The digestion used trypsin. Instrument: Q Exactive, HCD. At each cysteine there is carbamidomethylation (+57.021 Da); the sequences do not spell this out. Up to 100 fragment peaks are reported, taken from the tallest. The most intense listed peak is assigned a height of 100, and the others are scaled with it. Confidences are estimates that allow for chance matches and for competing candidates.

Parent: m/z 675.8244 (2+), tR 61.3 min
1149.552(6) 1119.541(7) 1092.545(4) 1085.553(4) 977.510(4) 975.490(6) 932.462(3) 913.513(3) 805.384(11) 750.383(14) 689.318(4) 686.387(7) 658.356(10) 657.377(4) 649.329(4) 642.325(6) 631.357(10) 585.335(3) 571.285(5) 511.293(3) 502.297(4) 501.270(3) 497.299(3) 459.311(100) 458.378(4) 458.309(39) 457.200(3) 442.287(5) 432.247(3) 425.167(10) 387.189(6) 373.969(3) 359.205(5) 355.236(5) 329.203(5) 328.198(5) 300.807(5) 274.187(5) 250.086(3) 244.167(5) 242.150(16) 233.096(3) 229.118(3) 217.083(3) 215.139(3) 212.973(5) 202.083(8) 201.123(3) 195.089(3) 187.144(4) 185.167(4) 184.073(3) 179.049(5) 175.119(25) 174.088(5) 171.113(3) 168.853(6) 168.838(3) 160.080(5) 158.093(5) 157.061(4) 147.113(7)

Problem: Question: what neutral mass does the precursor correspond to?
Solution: In daltons, 1349.634, from (m/z − 1.00728) × 2.

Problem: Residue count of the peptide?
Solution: It has 12 residues.

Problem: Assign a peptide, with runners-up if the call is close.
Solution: NSGDNLTM[+15.9949]EVVR
Confidence in the match: high, 90%

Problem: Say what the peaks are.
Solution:
m/z 175.119: y1
m/z 274.187: y2
m/z 502.297: y4
m/z 649.329: y5
m/z 750.383: y6
m/z 977.510: y8
m/z 1092.545: y9
m/z 1149.552: y10
m/z 202.083: b2
m/z 158.093: y1-NH3
m/z 585.335: y5-CH4SO
m/z 686.387: y6-CH4SO
m/z 913.513: y8-CH4SO
m/z 1085.553: y10-CH4SO
m/z 184.073: b2-H2O
m/z 174.088: a2

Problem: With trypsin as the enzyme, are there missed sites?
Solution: None.

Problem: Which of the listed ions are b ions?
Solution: b2.

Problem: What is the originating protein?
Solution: Integral membrane transport protein UST5r (Ust5r, A0A9K3Y8C4), residues 310 to 321.

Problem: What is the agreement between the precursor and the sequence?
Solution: Error in ppm: +7.2 (calculated m/z 675.8195).